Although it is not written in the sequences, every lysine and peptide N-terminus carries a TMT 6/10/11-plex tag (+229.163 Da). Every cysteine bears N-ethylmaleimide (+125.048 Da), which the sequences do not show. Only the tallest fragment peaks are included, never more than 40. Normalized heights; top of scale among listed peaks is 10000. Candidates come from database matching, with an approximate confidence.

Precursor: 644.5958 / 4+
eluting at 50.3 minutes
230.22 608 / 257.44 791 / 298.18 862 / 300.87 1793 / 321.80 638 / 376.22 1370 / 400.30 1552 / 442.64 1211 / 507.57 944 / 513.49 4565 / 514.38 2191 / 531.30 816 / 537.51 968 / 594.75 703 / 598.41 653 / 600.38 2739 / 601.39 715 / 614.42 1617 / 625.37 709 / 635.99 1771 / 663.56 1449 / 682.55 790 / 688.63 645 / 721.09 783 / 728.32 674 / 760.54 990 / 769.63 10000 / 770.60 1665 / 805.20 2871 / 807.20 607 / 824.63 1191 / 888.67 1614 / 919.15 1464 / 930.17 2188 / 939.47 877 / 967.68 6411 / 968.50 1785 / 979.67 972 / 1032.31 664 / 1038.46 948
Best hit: AVNQPCAPDHFIQTVSHK (secure)
Modifications: only the fixed ones; Precursor mass error: +4.7 ppm; Explained intensity: 76%; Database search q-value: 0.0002; Protein: von Willebrand factor A domain-containing protein 8 (Vwa8, Q8CC88); Organism: Mus musculus; Stretches of unproven order: A1-V2, N3-Q4, F11-I12, T14-V15
Labelled peaks:
230.22 608 unknown / 257.44 791 y2^2+ / 298.18 862 unknown / 300.87 1793 y3^2+ / 321.80 638 b4^2+ / 376.22 1370 y1 / 400.30 1552 b2 / 442.64 1211 y9^3+ / 507.57 944 unknown / 513.49 4565 y2 / 514.38 2191 unknown / 531.30 816 unknown / 537.51 968 unknown / 594.75 703 y8^2+ / 598.41 653 unknown / 600.38 2739 y3 / 601.39 715 y3 isotope / 614.42 1617 a4 / 625.37 709 b4-NH3 / 635.99 1771 unknown / 663.56 1449 y9^2+ / 682.55 790 unknown / 688.63 645 unknown / 721.09 783 y10^2+ / 728.32 674 unknown / 760.54 990 y11-H2O^2+ / 769.63 10000 y11^2+ / 770.60 1665 unknown / 805.20 2871 y12^2+ / 807.20 607 unknown / 824.63 1191 b12^2+ / 888.67 1614 b13^2+ / 919.15 1464 y13^2+ / 930.17 2188 b14-H2O^2+ / 939.47 877 unknown / 967.68 6411 y14^2+ / 968.50 1785 unknown / 979.67 972 b15-H2O^2+ / 1032.31 664 b16^2+ / 1038.46 948 b7

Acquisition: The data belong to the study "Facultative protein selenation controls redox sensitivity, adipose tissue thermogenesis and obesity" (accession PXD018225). Sample species: Mus musculus. Digestion protease: trypsin. Setup: LTQ Orbitrap Velos, CID. Low-resolution MS/MS; allow 0.5 m/z on fragment masses.